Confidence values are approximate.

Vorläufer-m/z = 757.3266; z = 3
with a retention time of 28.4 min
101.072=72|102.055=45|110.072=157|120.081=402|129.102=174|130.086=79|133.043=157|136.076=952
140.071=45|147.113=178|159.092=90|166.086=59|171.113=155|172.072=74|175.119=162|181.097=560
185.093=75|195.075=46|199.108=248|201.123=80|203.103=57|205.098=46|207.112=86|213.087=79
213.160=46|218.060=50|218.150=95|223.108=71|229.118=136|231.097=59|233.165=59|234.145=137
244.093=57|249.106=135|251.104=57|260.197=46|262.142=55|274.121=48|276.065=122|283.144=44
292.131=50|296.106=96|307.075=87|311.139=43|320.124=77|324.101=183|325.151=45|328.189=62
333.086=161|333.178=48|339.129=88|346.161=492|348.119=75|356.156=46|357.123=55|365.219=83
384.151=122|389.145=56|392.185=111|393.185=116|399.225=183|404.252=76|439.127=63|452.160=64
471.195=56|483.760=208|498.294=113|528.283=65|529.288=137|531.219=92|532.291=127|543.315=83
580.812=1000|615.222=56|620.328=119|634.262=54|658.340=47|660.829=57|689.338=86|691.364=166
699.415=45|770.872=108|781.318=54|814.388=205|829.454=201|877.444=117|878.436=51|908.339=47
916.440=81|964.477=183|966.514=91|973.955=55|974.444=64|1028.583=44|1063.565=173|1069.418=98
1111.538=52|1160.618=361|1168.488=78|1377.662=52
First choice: YC(cam)DGFSYGC(cam)PPHAGGGIGLER [99%]
Mods: carbamidomethylation on C2 and carbamidomethylation on C9; Explained intensity: 44%; Backbone bonds with an ion: 11 of 20; Protein: Aspartate--tRNA ligase, cytoplasmic (DPS1, P04802); Taxon: Saccharomyces cerevisiae; Neutral mass: 2268.958 Da; Termini: one end was not made by the enzyme
Matched peaks: 102.055 is Imm-E; 110.072 is Imm-H; 120.081 is Imm-F; 133.043 is Imm-C(cam); 136.076 is Imm-Y; 172.072 is internal-GGG; 175.119 is y1; 274.121 is internal-GFS-H2O; 292.131 is internal-GFS; 296.106 is a2; 320.124 is internal-DGF; 324.101 is b2; 333.086 is internal-C(cam)DG; 439.127 is b3; 483.760 is y10 2+; 532.291 is y11 2+; 580.812 is y12 2+; 660.829 is y13 2+; 689.338 is y14 2+; 770.872 is y15 2+; 814.388 is y16 2+; 829.454 is y9; 916.440 is y18 2+; 966.514 is y10; 973.955 is y19 2+; 1063.565 is y11; 1160.618 is y12; 1377.662 is y14

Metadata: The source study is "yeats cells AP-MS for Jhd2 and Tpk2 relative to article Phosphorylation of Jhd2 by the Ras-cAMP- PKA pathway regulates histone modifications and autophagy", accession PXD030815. Taxonomy: Saccharomyces cerevisiae. Sample conditions: material: affinity-purified protein complexes from cell lysate; medium: YPD rich medium; time: grown to OD600 1.0; extract: anti-FLAG or IgG bead affinity purification, on-bead trypsin digest. The protease here was trypsin. The instrument was Q Exactive HF, and the fragmentation method was HCD.